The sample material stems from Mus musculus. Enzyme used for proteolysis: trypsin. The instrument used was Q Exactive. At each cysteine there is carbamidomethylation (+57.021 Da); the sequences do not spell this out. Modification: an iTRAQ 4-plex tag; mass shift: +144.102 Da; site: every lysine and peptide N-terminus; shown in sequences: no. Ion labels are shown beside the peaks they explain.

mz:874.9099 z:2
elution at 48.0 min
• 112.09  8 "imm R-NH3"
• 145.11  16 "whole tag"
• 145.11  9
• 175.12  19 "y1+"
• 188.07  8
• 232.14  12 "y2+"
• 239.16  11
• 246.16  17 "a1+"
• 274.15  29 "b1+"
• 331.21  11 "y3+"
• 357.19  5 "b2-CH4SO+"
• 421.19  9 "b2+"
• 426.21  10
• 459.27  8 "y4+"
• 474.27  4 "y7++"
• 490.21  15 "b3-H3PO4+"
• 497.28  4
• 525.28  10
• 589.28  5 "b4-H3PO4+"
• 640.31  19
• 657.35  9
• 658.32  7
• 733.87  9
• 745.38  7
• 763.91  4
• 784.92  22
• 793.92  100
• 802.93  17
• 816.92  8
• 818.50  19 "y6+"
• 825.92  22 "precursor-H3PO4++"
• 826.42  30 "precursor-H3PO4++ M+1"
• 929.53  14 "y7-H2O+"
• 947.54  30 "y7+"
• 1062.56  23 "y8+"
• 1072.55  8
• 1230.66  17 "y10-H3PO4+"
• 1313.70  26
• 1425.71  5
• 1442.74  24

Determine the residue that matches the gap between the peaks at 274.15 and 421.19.
The spacing comes out at 147.04. That corresponds to methionine (M) with oxidation, residue mass 147.04.

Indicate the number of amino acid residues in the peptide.
Length: 12 residues.

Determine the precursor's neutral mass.
Taking the proton mass 1.00728 off the m/z and then multiplying by 2 gives 1747.805 Da.

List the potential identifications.
EM(ox)S(ph)VDESKQVGR - 99%

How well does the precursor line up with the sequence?
We calculate m/z 874.9101, so the error is -0.2 ppm.

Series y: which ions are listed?
y1, y2, y3, y4, y6, y7 and y8.